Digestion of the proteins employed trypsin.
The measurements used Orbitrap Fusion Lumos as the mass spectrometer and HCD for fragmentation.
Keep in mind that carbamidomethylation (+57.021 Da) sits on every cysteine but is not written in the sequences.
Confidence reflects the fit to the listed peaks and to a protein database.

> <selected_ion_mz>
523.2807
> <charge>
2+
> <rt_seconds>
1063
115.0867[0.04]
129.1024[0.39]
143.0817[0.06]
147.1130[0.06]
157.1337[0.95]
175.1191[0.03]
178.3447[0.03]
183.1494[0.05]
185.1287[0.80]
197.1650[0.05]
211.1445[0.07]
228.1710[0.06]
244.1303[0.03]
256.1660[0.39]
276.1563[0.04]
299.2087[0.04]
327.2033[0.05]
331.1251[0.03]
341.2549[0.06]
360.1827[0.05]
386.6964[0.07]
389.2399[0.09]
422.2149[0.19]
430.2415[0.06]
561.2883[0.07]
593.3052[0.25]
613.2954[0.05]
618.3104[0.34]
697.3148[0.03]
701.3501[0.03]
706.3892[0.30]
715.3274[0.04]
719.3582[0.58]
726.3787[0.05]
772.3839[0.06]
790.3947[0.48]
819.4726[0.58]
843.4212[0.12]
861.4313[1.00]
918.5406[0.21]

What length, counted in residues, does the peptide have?
Its length is 11 residues.

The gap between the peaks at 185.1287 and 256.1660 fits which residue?
The match is alanine (A): gap 71.0373, residue mass 71.0371.

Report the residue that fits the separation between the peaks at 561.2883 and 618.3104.
Here the gap is 57.0221, a match for glycine (G) with its residue mass of 57.0215.

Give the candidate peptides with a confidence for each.
ALAATGGDLEK (confidence 99%)

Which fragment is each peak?
mz,ion
147.1130,y1
276.1563,y2
389.2399,y3
561.2883,y5
618.3104,y6
719.3582,y7
360.1827,y7^2
790.3947,y8
861.4313,y9
185.1287,b2
256.1660,b3
327.2033,b4
129.1024,y1-H2O
701.3501,y7-H2O
772.3839,y8-H2O
386.6964,y8-H2O^2
843.4212,y9-H2O
422.2149,y9-H2O^2
157.1337,a2
228.1710,a3
299.2087,a4
115.0867,int AA-CO
143.0817,int AA
244.1303,int AAT
331.1251,int TGGD
Looks chimeric with: KVIIYSPAR (2+), giving y1 175.1191, b3 341.2549, y4 430.2415, y5 593.3052, y6 706.3892, y7 819.4726, y8 918.5406